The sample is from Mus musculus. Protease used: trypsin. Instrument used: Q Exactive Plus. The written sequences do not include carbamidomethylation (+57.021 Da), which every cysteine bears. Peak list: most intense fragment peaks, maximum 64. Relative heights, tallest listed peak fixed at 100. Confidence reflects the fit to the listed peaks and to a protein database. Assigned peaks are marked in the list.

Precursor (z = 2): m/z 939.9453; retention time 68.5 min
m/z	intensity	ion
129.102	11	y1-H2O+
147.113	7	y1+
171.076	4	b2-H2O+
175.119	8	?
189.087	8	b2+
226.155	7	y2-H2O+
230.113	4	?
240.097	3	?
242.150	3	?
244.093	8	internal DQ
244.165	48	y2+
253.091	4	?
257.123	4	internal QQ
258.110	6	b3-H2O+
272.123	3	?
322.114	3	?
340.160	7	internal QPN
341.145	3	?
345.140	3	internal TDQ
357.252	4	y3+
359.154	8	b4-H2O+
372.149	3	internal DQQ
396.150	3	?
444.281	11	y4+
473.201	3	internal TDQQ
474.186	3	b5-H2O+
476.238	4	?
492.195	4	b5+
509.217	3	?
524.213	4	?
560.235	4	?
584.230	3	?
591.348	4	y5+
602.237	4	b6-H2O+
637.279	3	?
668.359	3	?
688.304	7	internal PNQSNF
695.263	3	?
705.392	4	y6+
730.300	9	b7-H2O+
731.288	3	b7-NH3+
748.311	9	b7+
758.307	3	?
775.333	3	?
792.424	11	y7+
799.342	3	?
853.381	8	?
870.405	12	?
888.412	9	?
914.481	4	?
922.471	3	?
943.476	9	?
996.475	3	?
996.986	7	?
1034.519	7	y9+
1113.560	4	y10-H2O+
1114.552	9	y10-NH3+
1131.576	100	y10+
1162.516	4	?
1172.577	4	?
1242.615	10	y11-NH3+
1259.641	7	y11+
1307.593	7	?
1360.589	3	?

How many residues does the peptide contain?
Residues: 17.

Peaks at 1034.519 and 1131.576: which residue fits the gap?
The separation is 97.057, consistent with proline (P) at residue mass 97.053.

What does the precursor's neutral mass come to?
With 1.00728 as the proton mass, (m/z − 1.00728) × 2 = 1877.876 Da.

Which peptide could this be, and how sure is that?
TSSTDQQPNQSNFSLPK - 0.99

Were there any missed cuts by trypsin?
No site was missed.

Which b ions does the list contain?
b2, b5 and b7.

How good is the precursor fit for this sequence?
+0.3 ppm, based on a calculated m/z of 939.9450.